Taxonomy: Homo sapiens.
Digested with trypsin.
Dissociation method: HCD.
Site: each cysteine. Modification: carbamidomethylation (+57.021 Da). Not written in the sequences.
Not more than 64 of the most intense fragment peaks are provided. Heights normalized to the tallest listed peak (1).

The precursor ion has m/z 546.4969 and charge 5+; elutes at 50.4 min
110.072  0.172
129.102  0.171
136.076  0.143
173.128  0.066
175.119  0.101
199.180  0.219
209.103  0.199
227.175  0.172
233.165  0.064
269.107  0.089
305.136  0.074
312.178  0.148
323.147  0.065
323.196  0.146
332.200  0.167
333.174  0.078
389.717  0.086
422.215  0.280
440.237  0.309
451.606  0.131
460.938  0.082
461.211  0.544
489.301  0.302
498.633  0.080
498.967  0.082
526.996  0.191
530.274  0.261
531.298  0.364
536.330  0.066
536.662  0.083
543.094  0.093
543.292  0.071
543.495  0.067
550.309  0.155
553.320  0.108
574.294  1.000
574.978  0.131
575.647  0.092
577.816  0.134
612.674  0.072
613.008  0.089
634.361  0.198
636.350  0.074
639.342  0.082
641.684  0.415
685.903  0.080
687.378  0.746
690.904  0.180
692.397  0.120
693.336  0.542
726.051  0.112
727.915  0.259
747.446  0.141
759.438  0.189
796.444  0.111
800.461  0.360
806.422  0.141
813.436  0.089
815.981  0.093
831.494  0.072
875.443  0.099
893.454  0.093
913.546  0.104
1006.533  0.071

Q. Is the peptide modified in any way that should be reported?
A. No, nothing to report.

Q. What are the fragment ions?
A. 175.119 [y1 +R], 312.178 [y2 +H], 440.237 [y3 +Q], 553.320 [y4 +L], 813.436 [y6 +PY], 692.397 [y11^2], 727.915 [y12^2 +A], 796.444 [y13^2 +H], 531.298 [y13^3], 574.978 [y14^3 +M], 612.674 [y15^3 +L], 641.684 [y16^3 +S], 530.274 [b4], 693.336 [b5 +Y], 806.422 [b6 +L], 893.454 [b7 +S], 1006.533 [b8 +L], 639.342 [b16^3], 726.051 [b18^3 +PY], 875.443 [b7-18], 543.094 [precursor-17^5], 110.072 [immonium H], 136.076 [immonium Y], 543.292 [precursor-17^5 iso1], 543.495 [precursor-17^5 iso2], 613.008 [y15^3 iso1]

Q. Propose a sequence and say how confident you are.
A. LRMEYLSLMHAIVRTTPYLQHR
Conf.: high

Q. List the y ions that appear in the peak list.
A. y1, y2, y3, y4, y6, y11, y12, y13, y14, y15 and y16.

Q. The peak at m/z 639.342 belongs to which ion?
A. It is b16^3 at m/z 639.342: the first 16 residues (LRMEYLSLMHAIVRTT), charge 3+.

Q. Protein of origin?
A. NCK-interacting protein with SH3 domain (NCKIPSD, Q9NZQ3), residues 656 to 677.